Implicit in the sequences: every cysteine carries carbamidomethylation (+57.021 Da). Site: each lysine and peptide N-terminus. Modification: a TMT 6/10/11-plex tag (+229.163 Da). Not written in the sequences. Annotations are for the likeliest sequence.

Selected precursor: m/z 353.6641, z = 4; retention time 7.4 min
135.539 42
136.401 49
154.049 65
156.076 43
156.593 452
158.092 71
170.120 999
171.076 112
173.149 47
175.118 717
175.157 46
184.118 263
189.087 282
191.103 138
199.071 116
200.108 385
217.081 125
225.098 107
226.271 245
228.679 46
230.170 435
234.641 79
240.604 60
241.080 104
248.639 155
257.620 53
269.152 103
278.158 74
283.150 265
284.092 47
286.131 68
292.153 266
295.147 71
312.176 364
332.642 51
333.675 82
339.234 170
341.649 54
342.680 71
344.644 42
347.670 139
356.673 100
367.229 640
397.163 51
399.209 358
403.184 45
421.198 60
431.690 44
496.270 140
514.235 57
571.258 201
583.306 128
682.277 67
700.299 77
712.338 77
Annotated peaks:
156.59  y(2)++
158.09  y(1)-NH3
175.12  y(1)
184.12  b(1)++
189.09  int ES-CO
191.10  y(3)-H2O++
199.07  int ES-H2O
200.11  y(3)++
217.08  int ES
225.10  int SH
230.17  cleaved tag
248.64  b(2)++
257.62  y(4)++
283.15  b(3)-H2O++
286.13  y(5)++
292.15  b(3)++
295.15  y(2)-NH3
312.18  y(2)
339.23  a(1)
341.65  y(6)-H2O++
347.67  b(4)-H2O++
356.67  b(4)++
367.23  b(1)
399.21  y(3)
421.20  b(5)++
496.27  b(2)
514.24  y(4)
571.26  y(5)
583.31  b(3)
682.28  y(6)-H2O
700.30  y(6)
712.34  b(4)
Peptide matches:
1) HESEEGDSHR | 0.99
Modifications: only the fixed ones
Error: -3.8 ppm
Cleavages seen: 9 of 9
Protein: Pre-mRNA 3'-end-processing factor FIP1 (FIP1L1, Q6UN15)
Protein positions: 552-561
Measured neutral mass: 1410.627 Da
Order not fixed by the main ion series: none

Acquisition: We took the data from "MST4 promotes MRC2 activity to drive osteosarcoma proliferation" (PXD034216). Sample source (organism): Homo sapiens. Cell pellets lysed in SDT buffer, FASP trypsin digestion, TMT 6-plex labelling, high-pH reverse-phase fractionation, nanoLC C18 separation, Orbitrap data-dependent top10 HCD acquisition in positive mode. Experimental condition: strain: SaOS-2; material: osteosarcoma cells; tmt mix: MST4 overexpression and empty vector control, three replicates each. The peptides result from digestion with trypsin. The fragmentation method was HCD, and the measurements were made on Orbitrap Fusion.